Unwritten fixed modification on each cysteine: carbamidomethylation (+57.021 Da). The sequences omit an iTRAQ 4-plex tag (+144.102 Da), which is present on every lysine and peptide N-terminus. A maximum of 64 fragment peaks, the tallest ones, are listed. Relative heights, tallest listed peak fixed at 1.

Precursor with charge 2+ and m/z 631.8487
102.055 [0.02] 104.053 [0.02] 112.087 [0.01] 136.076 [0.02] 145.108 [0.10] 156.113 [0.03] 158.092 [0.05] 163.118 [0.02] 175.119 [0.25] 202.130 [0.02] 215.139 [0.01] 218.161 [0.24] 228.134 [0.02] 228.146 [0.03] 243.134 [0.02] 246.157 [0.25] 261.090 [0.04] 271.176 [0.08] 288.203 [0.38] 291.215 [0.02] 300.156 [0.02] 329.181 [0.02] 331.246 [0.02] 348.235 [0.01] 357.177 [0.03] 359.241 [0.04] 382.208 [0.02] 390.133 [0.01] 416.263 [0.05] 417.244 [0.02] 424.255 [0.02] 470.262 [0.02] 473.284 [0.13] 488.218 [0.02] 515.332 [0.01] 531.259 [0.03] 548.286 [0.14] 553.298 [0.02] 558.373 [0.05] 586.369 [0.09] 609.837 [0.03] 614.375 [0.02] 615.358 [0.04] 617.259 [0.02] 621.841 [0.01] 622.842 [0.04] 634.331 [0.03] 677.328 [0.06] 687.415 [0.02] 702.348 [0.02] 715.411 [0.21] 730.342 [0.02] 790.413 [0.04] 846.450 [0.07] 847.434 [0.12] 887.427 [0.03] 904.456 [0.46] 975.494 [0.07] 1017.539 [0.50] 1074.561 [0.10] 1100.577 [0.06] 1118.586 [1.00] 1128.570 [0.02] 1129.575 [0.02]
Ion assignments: [(175.119, "y1"), (288.203, "y2"), (417.244, "y3"), (548.286, "y4"), (677.328, "y5"), (790.413, "y6"), (847.434, "y7"), (904.456, "y8"), (1017.539, "y9"), (246.157, "b1"), (359.241, "b2"), (416.263, "b3"), (473.284, "b4"), (586.369, "b5"), (715.411, "b6"), (846.450, "b7"), (975.494, "b8"), (158.092, "y1-NH3"), (271.176, "y2-NH3"), (531.259, "y4-NH3"), (887.427, "y8-NH3"), (218.161, "a1"), (331.246, "a2"), (558.373, "a5"), (687.415, "a6"), (622.842, "parent-H2O++"), (215.139, "internal LE-CO"), (228.134, "internal LGG"), (243.134, "internal LE"), (261.090, "internal EM"), (300.156, "internal GLE"), (357.177, "internal GGLE"), (390.133, "internal EME"), (102.055, "immonium E"), (104.053, "immonium M"), (112.087, "immonium R-NH3"), (145.108, "intact tag")]
Putative peptide: TLGGLEMELR - 0.99
Monoisotopic mass: 1261.6822 Da; Mass error: +0.5 ppm; Intensity explained: 69%; Bonds covered: 9 of 9; Organism: Mus musculus; Precursor neutral mass: 1261.683 Da; Order taken from the database: none

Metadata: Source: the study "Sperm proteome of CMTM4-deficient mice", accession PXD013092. organism=Mus musculus. Sample conditions: material: sperm; itraq mix: Cmtm4 knockout and wild type. Cleaved with trypsin. Measured on Q Exactive.